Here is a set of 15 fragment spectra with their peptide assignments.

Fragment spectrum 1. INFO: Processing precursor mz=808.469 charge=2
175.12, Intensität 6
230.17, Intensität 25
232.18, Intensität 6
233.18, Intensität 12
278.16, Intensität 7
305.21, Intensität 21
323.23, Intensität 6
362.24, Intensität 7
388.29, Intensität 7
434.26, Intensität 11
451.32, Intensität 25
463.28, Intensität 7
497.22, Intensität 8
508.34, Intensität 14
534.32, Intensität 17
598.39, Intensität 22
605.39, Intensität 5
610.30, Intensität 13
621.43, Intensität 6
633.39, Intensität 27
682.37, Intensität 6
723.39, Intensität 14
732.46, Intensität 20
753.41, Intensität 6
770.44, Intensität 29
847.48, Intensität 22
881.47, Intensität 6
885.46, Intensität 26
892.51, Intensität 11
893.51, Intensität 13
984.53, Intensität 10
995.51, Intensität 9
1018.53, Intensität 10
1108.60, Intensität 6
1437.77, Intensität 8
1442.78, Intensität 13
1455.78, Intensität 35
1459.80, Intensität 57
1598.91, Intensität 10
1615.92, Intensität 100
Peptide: [TMTpro]-EFTAQNLGK[TMTpro]
Match probability: 90%
Competing matches: none close
Modified residues: a TMTpro tag on the N-terminus and a TMTpro tag on K9
Calculated monoisotopic mass: 1614.9227 Da
Share of listed intensity explained: 17%
Protein's organism: Python bivittatus
Observed mass: 1614.923 Da
Residues the ladder does not order: F2-T3
Labelled peaks: {"305.21": "cleaved tag", "434.26": "b1", "451.32": "y1", "508.34": "y2", "621.43": "y3", "682.37": "b3", "753.41": "b4", "881.47": "b5", "995.51": "b6", "1108.60": "b7"}

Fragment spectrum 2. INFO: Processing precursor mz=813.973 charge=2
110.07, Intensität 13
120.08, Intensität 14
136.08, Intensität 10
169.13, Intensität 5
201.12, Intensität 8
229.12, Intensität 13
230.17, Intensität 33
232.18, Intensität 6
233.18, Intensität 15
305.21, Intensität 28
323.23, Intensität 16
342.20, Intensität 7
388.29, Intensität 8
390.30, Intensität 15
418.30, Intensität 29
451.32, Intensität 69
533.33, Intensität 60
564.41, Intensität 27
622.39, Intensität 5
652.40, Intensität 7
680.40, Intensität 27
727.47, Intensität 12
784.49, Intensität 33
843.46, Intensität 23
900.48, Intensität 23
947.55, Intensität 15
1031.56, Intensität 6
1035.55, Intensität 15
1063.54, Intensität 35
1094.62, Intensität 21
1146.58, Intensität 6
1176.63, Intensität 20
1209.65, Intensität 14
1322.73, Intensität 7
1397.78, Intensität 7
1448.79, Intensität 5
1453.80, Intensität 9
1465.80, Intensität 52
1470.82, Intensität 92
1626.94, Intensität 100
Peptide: [TMTpro]-LDFYGYIK[TMTpro]
Match probability: 99%
Competing matches: none close
Modified residues: a TMTpro tag on the N-terminus and a TMTpro tag on K8
Calculated monoisotopic mass: 1625.9314 Da
Share of listed intensity explained: 66%
Protein's organism: Python bivittatus
Observed mass: 1625.931 Da
Residues the ladder does not order: none
Labelled peaks: {"120.08": "imm F", "136.08": "imm Y", "305.21": "cleaved tag", "390.30": "a1", "418.30": "b1", "451.32": "y1", "533.33": "b2", "564.41": "y2", "652.40": "a3", "680.40": "b3", "727.47": "y3", "784.49": "y4", "843.46": "b4", "900.48": "b5", "947.55": "y5", "1035.55": "a6", "1063.54": "b6", "1094.62": "y6", "1176.63": "b7", "1209.65": "y7", "1626.94": "precursor"}

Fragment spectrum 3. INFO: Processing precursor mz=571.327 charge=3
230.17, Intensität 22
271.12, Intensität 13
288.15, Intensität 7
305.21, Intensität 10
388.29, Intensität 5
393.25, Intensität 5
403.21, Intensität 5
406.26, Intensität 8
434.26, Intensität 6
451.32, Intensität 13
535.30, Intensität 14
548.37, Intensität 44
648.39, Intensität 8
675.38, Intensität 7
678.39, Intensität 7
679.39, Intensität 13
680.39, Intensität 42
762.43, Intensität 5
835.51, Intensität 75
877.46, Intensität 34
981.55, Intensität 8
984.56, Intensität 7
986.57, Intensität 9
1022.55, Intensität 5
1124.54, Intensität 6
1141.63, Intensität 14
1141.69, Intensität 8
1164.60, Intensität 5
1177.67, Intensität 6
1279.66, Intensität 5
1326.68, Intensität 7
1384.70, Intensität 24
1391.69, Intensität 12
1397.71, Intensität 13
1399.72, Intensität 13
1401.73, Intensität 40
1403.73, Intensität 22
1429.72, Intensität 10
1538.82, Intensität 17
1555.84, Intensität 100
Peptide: [TMTpro]-TELNDMRPK[TMTpro]
Match probability: 99%
Competing matches: none close
Modified residues: a TMTpro tag on the N-terminus and a TMTpro tag on K9
Calculated monoisotopic mass: 1710.9584 Da
Share of listed intensity explained: 33%
Protein's organism: Python bivittatus
Observed mass: 1710.959 Da
Residues the ladder does not order: M6-R7
Labelled peaks: {"305.21": "cleaved tag", "406.26": "b1", "451.32": "y1", "535.30": "b2", "548.37": "y2", "648.39": "b3", "762.43": "b4", "835.51": "y4", "877.46": "b5", "1164.60": "b7", "1177.67": "y7"}

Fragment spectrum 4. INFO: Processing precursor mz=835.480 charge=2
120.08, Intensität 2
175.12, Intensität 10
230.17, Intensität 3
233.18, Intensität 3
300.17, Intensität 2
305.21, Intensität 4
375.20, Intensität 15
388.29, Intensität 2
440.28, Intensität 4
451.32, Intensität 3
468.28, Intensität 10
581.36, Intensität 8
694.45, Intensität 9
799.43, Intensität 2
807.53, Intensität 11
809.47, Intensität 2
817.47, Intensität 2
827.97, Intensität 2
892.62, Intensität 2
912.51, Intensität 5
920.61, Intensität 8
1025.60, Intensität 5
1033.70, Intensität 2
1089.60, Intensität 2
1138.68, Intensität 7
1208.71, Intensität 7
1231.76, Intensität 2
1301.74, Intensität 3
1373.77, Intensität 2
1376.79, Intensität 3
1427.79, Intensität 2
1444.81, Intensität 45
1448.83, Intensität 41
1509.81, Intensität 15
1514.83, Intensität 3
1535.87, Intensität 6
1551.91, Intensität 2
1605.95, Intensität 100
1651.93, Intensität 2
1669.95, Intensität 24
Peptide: [TMTpro]-YLLLILM[Oxidation]DAER
Match probability: 99%
Competing matches: none close
Modified residues: a TMTpro tag on the N-terminus and oxidation on M7
Calculated monoisotopic mass: 1668.9445 Da
Share of listed intensity explained: 34%
Protein's organism: Python bivittatus
Observed mass: 1668.945 Da
Residues the ladder does not order: M7-D8, A9-E10
Labelled peaks: {"175.12": "y1", "305.21": "cleaved tag", "375.20": "y3", "440.28": "a1", "468.28": "b1", "581.36": "b2", "694.45": "b3", "799.43": "y7-CH4SO", "807.53": "b4", "892.62": "a5", "912.51": "y8-CH4SO", "920.61": "b5", "1025.60": "y9-CH4SO", "1033.70": "b6", "1089.60": "y9", "1138.68": "y10-CH4SO", "1231.76": "b8-CH4SO", "1669.95": "precursor"}

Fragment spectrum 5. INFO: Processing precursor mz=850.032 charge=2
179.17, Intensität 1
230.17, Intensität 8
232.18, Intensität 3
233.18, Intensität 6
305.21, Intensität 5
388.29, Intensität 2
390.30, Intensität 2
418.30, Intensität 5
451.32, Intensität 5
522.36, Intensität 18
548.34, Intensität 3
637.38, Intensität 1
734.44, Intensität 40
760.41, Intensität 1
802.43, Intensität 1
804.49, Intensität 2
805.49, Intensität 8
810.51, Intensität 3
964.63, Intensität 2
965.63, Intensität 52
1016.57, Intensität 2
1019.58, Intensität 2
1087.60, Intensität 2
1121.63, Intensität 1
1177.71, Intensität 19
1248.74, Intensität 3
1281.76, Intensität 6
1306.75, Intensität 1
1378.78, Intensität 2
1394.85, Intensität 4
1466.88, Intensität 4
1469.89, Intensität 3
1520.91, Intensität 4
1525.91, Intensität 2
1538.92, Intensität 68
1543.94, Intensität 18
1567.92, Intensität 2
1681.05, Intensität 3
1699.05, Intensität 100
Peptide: [TMTpro]-IK[TMTpro]DPDAK[TMTpro]
Match probability: 99%
Competing matches: none close
Modified residues: a TMTpro tag on the N-terminus, a TMTpro tag on K2 and a TMTpro tag on K7
Calculated monoisotopic mass: 1698.0498 Da
Share of listed intensity explained: 63%
Protein's organism: Python bivittatus
Observed mass: 1698.049 Da
Residues the ladder does not order: K2-D3
Labelled peaks: {"305.21": "cleaved tag", "390.30": "a1", "418.30": "b1", "451.32": "y1", "522.36": "y2", "637.38": "y3", "734.44": "y4", "760.41": "int K[TMTpro]DPD", "965.63": "b3", "1177.71": "b5", "1248.74": "b6", "1281.76": "y6", "1699.05": "precursor"}

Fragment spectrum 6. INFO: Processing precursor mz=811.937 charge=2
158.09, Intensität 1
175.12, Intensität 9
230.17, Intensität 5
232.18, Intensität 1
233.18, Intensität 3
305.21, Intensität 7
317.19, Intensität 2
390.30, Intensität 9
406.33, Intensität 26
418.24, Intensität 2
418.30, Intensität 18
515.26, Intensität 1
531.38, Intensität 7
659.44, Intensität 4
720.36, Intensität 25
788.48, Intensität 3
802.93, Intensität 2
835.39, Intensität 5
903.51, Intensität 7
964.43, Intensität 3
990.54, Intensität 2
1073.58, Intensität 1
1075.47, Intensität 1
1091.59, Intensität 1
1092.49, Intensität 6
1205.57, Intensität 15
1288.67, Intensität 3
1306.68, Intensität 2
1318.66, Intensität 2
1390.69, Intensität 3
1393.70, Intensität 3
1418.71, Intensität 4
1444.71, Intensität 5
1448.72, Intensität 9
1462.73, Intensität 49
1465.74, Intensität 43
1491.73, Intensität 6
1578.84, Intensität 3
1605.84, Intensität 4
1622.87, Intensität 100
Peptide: [TMTpro]-ILQEDSTNTAAR
Match probability: 99%
Competing matches: none close
Modified residues: a TMTpro tag on the N-terminus
Calculated monoisotopic mass: 1621.8596 Da
Share of listed intensity explained: 59%
Protein's organism: Python bivittatus
Observed mass: 1621.859 Da
Residues the ladder does not order: none
Labelled peaks: {"158.09": "y1-NH3", "175.12": "y1", "305.21": "cleaved tag", "317.19": "y3", "390.30": "a1", "418.24": "y4", "418.30": "b1", "515.26": "y5-NH3", "531.38": "b2", "659.44": "b3", "720.36": "y7", "788.48": "b4", "802.93": "precursor-H2O^2", "835.39": "y8", "903.51": "b5", "964.43": "y9", "990.54": "b6", "1073.58": "b7-H2O", "1075.47": "y10-NH3", "1091.59": "b7", "1092.49": "y10", "1205.57": "y11", "1288.67": "b9-H2O", "1306.68": "b9", "1622.87": "precursor"}

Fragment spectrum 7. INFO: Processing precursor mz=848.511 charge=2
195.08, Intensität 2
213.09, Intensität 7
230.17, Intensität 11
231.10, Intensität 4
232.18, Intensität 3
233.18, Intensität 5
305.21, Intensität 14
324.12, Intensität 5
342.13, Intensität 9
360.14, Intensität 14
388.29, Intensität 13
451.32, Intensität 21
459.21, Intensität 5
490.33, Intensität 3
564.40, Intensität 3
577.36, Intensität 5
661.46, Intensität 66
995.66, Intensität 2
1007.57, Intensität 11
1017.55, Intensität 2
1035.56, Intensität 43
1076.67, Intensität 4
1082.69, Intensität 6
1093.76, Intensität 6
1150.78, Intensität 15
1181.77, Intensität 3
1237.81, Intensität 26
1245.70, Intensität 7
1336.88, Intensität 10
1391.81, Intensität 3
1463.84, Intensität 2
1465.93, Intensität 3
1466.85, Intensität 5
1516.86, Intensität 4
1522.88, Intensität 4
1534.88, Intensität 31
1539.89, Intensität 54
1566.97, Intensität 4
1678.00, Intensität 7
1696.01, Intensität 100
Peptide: [Acetyl]-STEVSGK[TMTpro]PLK[TMTpro]
Match probability: 99%
Competing matches: none close
Modified residues: acetylation on the N-terminus, a TMTpro tag on K7 and a TMTpro tag on K10
Calculated monoisotopic mass: 1695.0064 Da
Share of listed intensity explained: 70%
Protein's organism: Python bivittatus
Observed mass: 1695.007 Da
Residues the ladder does not order: none
Labelled peaks: {"213.09": "b2-H2O", "231.10": "b2", "305.21": "cleaved tag", "342.13": "b3-H2O", "360.14": "b3", "451.32": "y1", "459.21": "b4", "490.33": "int GK[TMTpro]", "564.40": "y2", "577.36": "int SGK[TMTpro]", "661.46": "y3", "1007.57": "a7", "1017.55": "b7-H2O", "1035.56": "b7", "1093.76": "y4", "1150.78": "y5", "1237.81": "y6", "1245.70": "b9", "1336.88": "y7", "1465.93": "y8", "1566.97": "y9", "1696.01": "precursor"}

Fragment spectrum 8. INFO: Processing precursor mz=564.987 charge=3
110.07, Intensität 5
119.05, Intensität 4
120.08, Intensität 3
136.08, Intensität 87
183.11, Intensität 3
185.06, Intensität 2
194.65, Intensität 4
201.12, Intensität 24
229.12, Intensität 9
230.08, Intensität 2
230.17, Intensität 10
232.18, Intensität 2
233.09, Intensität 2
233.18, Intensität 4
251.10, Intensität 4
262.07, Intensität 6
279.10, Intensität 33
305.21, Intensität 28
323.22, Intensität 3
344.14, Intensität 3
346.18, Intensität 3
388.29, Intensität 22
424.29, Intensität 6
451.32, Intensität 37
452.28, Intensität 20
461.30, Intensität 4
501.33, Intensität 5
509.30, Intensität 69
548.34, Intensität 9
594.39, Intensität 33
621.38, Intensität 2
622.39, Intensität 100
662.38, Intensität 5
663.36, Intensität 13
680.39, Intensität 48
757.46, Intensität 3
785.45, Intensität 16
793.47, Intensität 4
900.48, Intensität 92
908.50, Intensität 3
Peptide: [TMTpro]-FGIYDIDNK[TMTpro]
Match probability: 99%
Competing matches: none close
Modified residues: a TMTpro tag on the N-terminus and a TMTpro tag on K9
Calculated monoisotopic mass: 1691.9380 Da
Share of listed intensity explained: 89%
Protein's organism: Python bivittatus
Observed mass: 1691.939 Da
Residues the ladder does not order: D7-N8
Labelled peaks: {"120.08": "imm F", "136.08": "imm Y", "201.12": "int DI-CO", "229.12": "int DI", "230.08": "int DN", "251.10": "int YD-CO", "279.10": "int YD", "305.21": "cleaved tag", "344.14": "int DID", "424.29": "a1", "451.32": "y1", "452.28": "b1", "509.30": "b2", "548.34": "y2-NH3", "594.39": "a3", "622.39": "b3", "662.38": "y3-H2O", "663.36": "y3-NH3", "680.39": "y3", "757.46": "a4", "785.45": "b4", "793.47": "y4", "900.48": "b5", "908.50": "y5"}

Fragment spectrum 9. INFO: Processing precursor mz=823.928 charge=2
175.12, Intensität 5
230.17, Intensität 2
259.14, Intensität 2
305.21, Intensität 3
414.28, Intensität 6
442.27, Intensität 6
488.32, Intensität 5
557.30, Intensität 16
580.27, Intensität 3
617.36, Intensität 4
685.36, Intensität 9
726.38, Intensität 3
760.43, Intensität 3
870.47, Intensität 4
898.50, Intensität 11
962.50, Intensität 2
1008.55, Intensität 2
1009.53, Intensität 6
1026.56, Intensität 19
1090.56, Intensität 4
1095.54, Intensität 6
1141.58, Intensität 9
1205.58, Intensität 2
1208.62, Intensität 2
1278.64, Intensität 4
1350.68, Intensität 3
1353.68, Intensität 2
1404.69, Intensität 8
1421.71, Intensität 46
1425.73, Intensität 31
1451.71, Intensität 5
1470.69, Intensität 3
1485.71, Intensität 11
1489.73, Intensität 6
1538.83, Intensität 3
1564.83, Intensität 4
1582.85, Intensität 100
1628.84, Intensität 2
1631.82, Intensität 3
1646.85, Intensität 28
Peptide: [TMTpro]-HDQPM[Oxidation]TEIVTR
Match probability: 99%
Competing matches: none close
Modified residues: a TMTpro tag on the N-terminus and oxidation on M5
Calculated monoisotopic mass: 1645.8418 Da
Share of listed intensity explained: 37%
Protein's organism: Python bivittatus
Observed mass: 1645.841 Da
Residues the ladder does not order: P4-T6, I8-T10
Labelled peaks: {"175.12": "y1", "259.14": "y2-NH3", "305.21": "cleaved tag", "414.28": "a1", "442.27": "b1", "488.32": "y4", "557.30": "b2", "580.27": "b7^2", "617.36": "y5", "685.36": "b3", "898.50": "y8-CH4SO", "962.50": "y8", "1026.56": "y9-CH4SO", "1090.56": "y9", "1095.54": "b7-CH4SO", "1141.58": "y10-CH4SO", "1205.58": "y10", "1208.62": "b8-CH4SO", "1353.68": "b9-H2O", "1646.85": "precursor"}

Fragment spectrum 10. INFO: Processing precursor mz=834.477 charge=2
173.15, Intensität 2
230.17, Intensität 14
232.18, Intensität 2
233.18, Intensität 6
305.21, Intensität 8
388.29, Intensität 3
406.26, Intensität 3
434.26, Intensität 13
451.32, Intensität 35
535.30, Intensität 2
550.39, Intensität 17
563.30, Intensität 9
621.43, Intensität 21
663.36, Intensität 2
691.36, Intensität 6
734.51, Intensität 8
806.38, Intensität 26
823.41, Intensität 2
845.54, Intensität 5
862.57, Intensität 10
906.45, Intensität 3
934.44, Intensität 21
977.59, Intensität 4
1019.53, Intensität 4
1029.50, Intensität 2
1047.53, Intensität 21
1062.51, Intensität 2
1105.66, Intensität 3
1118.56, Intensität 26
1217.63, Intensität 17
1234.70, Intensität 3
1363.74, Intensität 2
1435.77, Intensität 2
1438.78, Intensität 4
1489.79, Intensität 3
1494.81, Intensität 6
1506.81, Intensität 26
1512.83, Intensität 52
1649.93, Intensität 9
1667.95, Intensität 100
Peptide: [TMTpro]-EEQDQLAVK[TMTpro]
Match probability: 99%
Competing matches: none close
Modified residues: a TMTpro tag on the N-terminus and a TMTpro tag on K9
Calculated monoisotopic mass: 1666.9387 Da
Share of listed intensity explained: 73%
Protein's organism: Python bivittatus
Observed mass: 1666.939 Da
Residues the ladder does not order: none
Labelled peaks: {"305.21": "cleaved tag", "406.26": "a1", "434.26": "b1", "451.32": "y1", "535.30": "a2", "550.39": "y2", "563.30": "b2", "621.43": "y3", "663.36": "a3", "691.36": "b3", "734.51": "y4", "806.38": "b4", "845.54": "y5-NH3", "862.57": "y5", "906.45": "a5", "934.44": "b5", "977.59": "y6", "1019.53": "a6", "1047.53": "b6", "1105.66": "y7", "1118.56": "b7", "1217.63": "b8", "1234.70": "y8", "1667.95": "precursor"}

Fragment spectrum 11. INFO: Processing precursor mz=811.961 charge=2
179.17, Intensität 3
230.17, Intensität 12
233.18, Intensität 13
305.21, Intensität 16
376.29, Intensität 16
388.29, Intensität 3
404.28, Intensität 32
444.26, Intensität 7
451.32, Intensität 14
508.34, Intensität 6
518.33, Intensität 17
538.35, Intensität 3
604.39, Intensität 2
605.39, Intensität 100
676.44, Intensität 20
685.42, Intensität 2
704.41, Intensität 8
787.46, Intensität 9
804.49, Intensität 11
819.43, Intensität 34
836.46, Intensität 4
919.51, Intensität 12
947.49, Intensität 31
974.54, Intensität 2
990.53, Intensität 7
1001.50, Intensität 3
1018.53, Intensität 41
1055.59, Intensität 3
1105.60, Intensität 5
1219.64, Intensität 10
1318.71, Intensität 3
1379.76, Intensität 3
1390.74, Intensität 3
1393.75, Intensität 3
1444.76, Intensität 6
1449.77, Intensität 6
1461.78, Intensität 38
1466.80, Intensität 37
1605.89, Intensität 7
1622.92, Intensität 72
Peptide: [TMTpro]-VNWDQAPGK[TMTpro]
Match probability: 99%
Competing matches: none close
Modified residues: a TMTpro tag on the N-terminus and a TMTpro tag on K9
Calculated monoisotopic mass: 1621.9073 Da
Share of listed intensity explained: 75%
Protein's organism: Python bivittatus
Observed mass: 1621.907 Da
Residues the ladder does not order: none
Labelled peaks: {"305.21": "cleaved tag", "376.29": "a1", "404.28": "b1", "451.32": "y1", "508.34": "y2", "518.33": "b2", "605.39": "y3", "676.44": "y4", "704.41": "b3", "787.46": "y5-NH3", "804.49": "y5", "819.43": "b4", "919.51": "y6", "947.49": "b5", "990.53": "a6", "1001.50": "b6-NH3", "1018.53": "b6", "1105.60": "y7", "1219.64": "y8", "1622.92": "precursor"}

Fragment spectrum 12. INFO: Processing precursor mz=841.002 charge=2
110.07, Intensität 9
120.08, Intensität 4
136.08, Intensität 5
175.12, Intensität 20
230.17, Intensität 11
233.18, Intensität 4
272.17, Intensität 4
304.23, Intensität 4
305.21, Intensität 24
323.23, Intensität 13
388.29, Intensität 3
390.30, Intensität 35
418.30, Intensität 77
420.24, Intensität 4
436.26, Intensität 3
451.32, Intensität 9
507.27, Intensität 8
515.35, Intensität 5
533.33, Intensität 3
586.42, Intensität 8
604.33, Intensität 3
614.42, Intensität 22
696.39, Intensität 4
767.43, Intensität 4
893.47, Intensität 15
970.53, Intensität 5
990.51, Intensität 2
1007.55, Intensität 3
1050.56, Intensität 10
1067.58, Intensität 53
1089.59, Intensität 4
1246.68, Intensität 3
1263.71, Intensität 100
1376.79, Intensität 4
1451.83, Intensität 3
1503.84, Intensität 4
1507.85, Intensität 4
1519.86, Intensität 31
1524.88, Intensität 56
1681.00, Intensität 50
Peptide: [TMTpro]-LPVPPLQQTLDR
Match probability: 90%
Competing matches: none close
Modified residues: a TMTpro tag on the N-terminus
Calculated monoisotopic mass: 1679.9895 Da
Share of listed intensity explained: 66%
Protein's organism: Python bivittatus
Observed mass: 1679.989 Da
Residues the ladder does not order: P5-D11
Labelled peaks: {"175.12": "y1", "305.21": "cleaved tag", "390.30": "a1", "418.30": "b1", "436.26": "int PPLQ", "515.35": "b2", "586.42": "a3", "614.42": "b3", "970.53": "y8", "1050.56": "y9-NH3", "1067.58": "y9", "1246.68": "y11-NH3", "1263.71": "y11", "1681.00": "precursor"}

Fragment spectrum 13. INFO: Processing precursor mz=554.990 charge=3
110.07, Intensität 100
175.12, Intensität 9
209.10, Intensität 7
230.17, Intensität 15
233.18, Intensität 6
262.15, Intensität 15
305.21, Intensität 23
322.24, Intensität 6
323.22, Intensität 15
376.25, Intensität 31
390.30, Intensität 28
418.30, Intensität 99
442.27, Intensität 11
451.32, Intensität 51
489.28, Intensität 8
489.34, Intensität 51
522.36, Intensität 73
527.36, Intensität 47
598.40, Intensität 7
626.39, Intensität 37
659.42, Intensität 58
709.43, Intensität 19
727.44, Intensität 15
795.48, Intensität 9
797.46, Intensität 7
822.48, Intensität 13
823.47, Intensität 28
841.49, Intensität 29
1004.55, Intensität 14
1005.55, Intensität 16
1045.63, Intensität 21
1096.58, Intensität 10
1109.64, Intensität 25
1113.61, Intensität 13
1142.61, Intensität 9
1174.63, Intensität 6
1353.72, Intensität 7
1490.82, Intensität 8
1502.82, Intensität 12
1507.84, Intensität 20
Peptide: [TMTpro]-AIHTNYHAK[TMTpro]
Match probability: 99%
Competing matches: none close
Modified residues: a TMTpro tag on the N-terminus and a TMTpro tag on K9
Calculated monoisotopic mass: 1661.9499 Da
Share of listed intensity explained: 59%
Protein's organism: Python bivittatus
Observed mass: 1661.948 Da
Residues the ladder does not order: none
Labelled peaks: {"110.07": "imm H", "209.10": "int HA", "305.21": "cleaved tag", "376.25": "b1", "451.32": "y1", "489.34": "b2", "522.36": "y2", "598.40": "a3", "626.39": "b3", "659.42": "y3", "709.43": "b4-H2O", "727.44": "b4", "822.48": "y4", "823.47": "b5-H2O", "841.49": "b5", "1004.55": "b6", "1005.55": "b6 isotope", "1174.63": "y7"}

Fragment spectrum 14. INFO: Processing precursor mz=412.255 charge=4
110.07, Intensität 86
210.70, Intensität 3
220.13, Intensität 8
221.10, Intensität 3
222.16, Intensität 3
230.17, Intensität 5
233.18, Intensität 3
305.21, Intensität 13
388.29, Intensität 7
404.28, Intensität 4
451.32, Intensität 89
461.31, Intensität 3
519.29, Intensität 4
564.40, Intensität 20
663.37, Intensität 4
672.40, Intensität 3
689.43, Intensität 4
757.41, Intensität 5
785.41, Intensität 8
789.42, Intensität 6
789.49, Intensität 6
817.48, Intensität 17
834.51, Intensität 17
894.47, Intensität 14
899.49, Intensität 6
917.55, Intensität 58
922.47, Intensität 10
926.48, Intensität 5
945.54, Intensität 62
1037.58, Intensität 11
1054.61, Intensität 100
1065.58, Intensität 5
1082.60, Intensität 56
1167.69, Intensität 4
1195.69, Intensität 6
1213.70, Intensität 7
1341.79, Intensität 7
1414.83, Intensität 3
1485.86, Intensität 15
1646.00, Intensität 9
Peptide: [TMTpro]-VREQQHIK[TMTpro]
Match probability: 99%
Competing matches: none close
Modified residues: a TMTpro tag on the N-terminus and a TMTpro tag on K8
Calculated monoisotopic mass: 1644.9921 Da
Share of listed intensity explained: 77%
Protein's organism: Python bivittatus
Observed mass: 1644.991 Da
Residues the ladder does not order: R2-E3
Labelled peaks: {"110.07": "imm H", "305.21": "cleaved tag", "404.28": "b1", "451.32": "y1", "564.40": "y2", "672.40": "b3-NH3", "689.43": "b3", "789.49": "a4", "817.48": "b4", "917.55": "a5", "945.54": "b5", "1054.61": "a6", "1065.58": "b6-NH3", "1082.60": "b6", "1167.69": "a7", "1195.69": "b7", "1646.00": "precursor"}

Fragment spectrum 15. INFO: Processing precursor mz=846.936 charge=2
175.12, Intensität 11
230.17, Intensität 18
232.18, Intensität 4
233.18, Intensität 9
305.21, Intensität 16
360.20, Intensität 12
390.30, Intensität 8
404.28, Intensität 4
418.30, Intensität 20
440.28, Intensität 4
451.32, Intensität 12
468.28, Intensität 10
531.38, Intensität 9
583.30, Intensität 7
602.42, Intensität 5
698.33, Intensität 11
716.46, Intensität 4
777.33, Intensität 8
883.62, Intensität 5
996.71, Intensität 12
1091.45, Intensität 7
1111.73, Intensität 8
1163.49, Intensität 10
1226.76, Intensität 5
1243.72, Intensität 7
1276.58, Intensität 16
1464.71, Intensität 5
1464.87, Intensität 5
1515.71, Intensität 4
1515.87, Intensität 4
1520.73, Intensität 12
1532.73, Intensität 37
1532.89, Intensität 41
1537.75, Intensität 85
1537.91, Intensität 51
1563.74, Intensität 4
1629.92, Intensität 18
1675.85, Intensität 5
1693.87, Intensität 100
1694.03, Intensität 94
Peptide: [TMTpro]-LLANAEC[Carbamidomethyl]QEGQR
Match probability: 90%
Competing matches: none close
Modified residues: a TMTpro tag on the N-terminus and carbamidomethylation on C7
Calculated monoisotopic mass: 1691.8586 Da
Share of listed intensity explained: 14%
Protein's organism: Python bivittatus
Observed mass: 1691.857 Da
Residues the ladder does not order: A5-E6, C7-E9, G10-Q11
Labelled peaks: {"175.12": "y1", "305.21": "cleaved tag", "360.20": "y3", "390.30": "a1", "418.30": "b1", "531.38": "b2", "602.42": "b3", "716.46": "b4", "777.33": "y6", "1091.45": "y9"}

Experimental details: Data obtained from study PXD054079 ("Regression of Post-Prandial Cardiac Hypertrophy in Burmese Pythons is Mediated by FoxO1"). This one is from Python bivittatus. The study asks how post-prandial cardiac hypertrophy in Burmese pythons regresses during fasting after a meal. Python ventricular tissue from several feeding timepoints (2 pythons per timepoint, 2 preparations per ventricle) was profiled by TMT-based proteomics alongside transcriptomics, and FoxO1 function was tested in cultured cardiomyocytes treated with post-fed python plasma. Cleaved with trypsin. MS instrument: Q Exactive HF-X. Fragments with a clear isotope pattern were recalculated as singly charged ions.